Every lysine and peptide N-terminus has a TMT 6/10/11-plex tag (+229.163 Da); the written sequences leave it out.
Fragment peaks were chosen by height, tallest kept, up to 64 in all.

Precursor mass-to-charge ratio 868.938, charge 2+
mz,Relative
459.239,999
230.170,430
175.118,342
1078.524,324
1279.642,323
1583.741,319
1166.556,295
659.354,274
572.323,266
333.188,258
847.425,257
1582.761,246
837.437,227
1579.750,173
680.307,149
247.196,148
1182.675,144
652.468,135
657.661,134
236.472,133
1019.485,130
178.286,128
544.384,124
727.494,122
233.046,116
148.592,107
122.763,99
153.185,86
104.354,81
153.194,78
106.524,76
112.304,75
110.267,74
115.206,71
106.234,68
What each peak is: y1 (175.12), y3 (333.19), y6 (680.31), y10 (1078.52), b2 (459.24), b3 (572.32), b4 (659.35), whole tag (230.17)
Proposed sequence: NDLSPTTVMSEGTR
Est. probability: 90%
Other possibilities: -
Modified residues: only the fixed ones | Monoisotopic mass: 1735.8614 Da | Matched intensity: 43% | Bonds covered: 6 of 13 | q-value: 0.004 | Protein: Biliverdin reductase B (BLVRB, A0A8P0PFF5) | Location: 134-147 | Species: Canis lupus | Precursor neutral mass: 1735.861 Da

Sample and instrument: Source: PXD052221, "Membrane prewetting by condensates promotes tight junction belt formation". Sample: Canis lupus familiaris. The proteins underwent trypsin digestion. Measured on Orbitrap Fusion Lumos.